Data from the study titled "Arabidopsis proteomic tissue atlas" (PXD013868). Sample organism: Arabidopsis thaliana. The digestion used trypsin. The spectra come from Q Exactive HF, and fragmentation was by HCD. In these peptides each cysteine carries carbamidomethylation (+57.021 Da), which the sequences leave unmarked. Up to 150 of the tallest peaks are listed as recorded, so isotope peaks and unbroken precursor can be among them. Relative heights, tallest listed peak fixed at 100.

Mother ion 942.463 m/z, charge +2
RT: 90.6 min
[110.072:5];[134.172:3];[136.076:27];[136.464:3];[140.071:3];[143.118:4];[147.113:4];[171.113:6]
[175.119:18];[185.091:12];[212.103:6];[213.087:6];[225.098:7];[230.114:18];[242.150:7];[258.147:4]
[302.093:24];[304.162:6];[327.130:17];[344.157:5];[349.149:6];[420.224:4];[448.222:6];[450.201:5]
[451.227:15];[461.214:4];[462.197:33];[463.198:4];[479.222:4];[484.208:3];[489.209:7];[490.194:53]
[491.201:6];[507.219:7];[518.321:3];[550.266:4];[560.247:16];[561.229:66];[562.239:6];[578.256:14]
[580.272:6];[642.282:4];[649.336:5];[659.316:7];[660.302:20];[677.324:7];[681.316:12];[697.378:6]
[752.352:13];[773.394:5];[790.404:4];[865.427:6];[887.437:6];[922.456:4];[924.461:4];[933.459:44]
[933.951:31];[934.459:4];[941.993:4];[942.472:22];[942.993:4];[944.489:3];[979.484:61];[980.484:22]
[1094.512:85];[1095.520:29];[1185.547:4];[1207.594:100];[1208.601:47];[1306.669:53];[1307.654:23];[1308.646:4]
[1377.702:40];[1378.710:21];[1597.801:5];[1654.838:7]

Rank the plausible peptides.
QTGGYAVIDGGLATEFER 99%

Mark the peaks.
1207.594 = y11; 1094.512 = y10; 561.229 = b6-NH3; 979.484 = y9; 1306.669 = y12; 490.194 = b5-NH3; 1208.601 = y11 iso1; 933.459 = p-H2O++; 1377.702 = y13; 1095.520 = y10 iso1; 136.076 = imm. Y; 980.484 = y9 iso1; 1378.710 = y13 iso1; 660.302 = b7-NH3; 230.114 = b2; 175.119 = y1; 327.130 = b4-NH3; 560.247 = b6-H2O; 451.227 = y3; 578.256 = b6; 752.352 = y6; 681.316 = y5; 507.219 = b5; 659.316 = b7-H2O; 677.324 = b7; 242.150 = internal GLA; 489.209 = b5-H2O; 212.103 = b2-H2O; 887.437 = b9-H2O; 580.272 = y4; 349.149 = internal GGYA; 491.201 = b5-NH3 iso1; 171.113 = internal AV; 213.087 = b2-NH3; 304.162 = y2; 1597.801 = y15; 344.157 = b4; 922.456 = y8; 479.222 = a5; 790.404 = b8; 143.118 = internal AV-CO